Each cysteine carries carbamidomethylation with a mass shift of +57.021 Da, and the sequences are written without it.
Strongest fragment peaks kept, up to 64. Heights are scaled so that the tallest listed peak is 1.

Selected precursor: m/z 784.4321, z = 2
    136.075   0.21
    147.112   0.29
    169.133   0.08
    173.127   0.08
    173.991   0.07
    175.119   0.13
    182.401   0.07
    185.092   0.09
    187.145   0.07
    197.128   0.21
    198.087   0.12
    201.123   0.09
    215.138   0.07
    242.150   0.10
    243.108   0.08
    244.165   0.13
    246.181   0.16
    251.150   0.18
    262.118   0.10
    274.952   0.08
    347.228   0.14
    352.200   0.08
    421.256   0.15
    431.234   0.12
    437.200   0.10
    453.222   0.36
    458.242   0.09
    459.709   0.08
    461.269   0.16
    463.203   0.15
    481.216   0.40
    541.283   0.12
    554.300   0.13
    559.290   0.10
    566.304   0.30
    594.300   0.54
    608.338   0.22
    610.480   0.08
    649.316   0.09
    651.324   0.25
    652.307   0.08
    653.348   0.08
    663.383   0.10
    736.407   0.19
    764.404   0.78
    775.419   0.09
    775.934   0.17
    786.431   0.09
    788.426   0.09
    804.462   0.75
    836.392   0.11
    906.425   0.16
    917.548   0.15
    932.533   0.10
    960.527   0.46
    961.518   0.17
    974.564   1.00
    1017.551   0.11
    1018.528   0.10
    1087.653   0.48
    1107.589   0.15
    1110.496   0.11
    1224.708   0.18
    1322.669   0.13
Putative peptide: GGQTHLGLPVFNTVK, 99%
Elemental formula: C71H114N20O20 | Precursor error: -1.4 ppm | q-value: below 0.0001 | From protein: Succinate--CoA ligase [ADP/GDP-forming] subunit alpha, mitochondrial (SUCLG1, P53597) | Residues: 91-105 | Observed mass: 1566.850 Da
Annotation: 974.564 = y9; 764.404 = b8; 804.462 = y7; 594.300 = b6; 1087.653 = y10; 960.527 = b10; 481.216 = b5; 453.222 = a5; 566.304 = a6; 147.112 = y1; 651.324 = b7; 608.338 = y5; 197.128 = PV internal; 736.407 = a8; 1224.708 = y11; 251.150 = HL internal; 461.269 = y4; 246.181 = y2; 421.256 = HLGL internal; 917.548 = y8; 1107.589 = b11; 463.203 = b5-H2O; 347.228 = y3; 554.300 = b11++; 1322.669 = b13; 431.234 = b9++; 932.533 = a10; 559.290 = PVFNT internal; 663.383 = y12++; 262.118 = FN internal; 775.419 = prec-H2O++; 458.242 = PVFN internal; 201.123 = TV internal; 169.133 = PV-CO internal; 173.127 = TV-CO internal; 352.200 = THL internal; 243.108 = b3

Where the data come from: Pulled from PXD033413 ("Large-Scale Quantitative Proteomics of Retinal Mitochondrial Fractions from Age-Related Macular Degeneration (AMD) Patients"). The sample was sourced from Homo sapiens. The sample: material: retinal pigment epithelium, organelle-enriched fraction; clinical group: no AMD (Minnesota Grading System stage 1). Cleavage enzyme: trypsin. MS instrument: Orbitrap Fusion Lumos.